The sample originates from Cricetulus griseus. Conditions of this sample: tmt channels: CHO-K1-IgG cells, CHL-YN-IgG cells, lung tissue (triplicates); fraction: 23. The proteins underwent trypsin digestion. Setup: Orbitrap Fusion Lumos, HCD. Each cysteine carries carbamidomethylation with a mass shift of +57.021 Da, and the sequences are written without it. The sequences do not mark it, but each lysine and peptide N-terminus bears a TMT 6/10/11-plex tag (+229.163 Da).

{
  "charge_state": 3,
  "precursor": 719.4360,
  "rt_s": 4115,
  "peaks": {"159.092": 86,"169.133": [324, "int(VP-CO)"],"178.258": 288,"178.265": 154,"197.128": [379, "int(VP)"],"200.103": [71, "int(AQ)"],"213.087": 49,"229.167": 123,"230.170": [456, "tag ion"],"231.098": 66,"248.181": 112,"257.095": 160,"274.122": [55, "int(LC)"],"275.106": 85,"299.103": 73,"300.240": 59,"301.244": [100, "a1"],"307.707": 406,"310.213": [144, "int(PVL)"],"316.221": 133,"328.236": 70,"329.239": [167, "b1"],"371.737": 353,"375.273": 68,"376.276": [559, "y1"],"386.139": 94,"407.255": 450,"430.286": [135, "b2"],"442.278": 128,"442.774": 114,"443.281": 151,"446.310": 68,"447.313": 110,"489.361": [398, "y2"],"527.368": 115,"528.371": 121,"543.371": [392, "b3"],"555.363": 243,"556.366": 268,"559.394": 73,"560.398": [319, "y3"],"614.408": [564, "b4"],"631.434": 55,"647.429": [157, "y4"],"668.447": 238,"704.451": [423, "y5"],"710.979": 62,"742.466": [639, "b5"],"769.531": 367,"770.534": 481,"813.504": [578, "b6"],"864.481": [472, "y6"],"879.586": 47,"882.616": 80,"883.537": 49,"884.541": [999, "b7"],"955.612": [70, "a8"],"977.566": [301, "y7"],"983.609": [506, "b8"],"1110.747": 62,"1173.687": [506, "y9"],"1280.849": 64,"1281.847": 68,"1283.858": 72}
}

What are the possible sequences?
{"VTLAQAAVPVLCGSALK": "near certain"}

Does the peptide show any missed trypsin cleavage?
No missed sites.